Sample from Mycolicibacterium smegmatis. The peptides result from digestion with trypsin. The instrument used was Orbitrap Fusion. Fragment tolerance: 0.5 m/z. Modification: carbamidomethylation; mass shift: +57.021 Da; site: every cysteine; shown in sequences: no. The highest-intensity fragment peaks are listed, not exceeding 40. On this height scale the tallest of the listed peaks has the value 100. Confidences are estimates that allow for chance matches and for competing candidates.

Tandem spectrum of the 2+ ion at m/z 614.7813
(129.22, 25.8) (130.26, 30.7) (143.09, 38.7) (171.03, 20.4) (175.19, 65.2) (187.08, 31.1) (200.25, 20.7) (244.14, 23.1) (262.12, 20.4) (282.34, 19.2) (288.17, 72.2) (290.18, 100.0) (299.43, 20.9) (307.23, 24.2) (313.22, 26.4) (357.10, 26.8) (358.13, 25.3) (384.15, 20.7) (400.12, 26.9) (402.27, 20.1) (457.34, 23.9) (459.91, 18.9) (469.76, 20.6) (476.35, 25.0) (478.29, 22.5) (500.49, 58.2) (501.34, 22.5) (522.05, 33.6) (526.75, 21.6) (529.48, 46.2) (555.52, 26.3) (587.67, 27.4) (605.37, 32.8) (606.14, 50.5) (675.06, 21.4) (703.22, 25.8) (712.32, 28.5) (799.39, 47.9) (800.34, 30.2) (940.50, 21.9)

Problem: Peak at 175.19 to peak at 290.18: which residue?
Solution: The distance between the peaks is 114.99, which fits the residue mass of aspartate (D), 115.03.

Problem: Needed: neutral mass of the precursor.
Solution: The m/z less the proton mass (1.00728), all multiplied by 2, is 1227.548 Da.

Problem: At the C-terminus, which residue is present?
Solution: The residue is arginine (R).

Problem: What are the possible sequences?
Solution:
1. ADGSVSVHADDR (0.99)

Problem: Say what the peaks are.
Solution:
ion	m/z
y1	175.19
y2	290.18
y4	476.35
y6	712.32
y7	799.39
y7++	400.12
y10++	522.05
b2	187.08
b3	244.14
b4-H2O	313.22
a5	402.27
precursor-H2O++	606.14
y7 iso1	800.34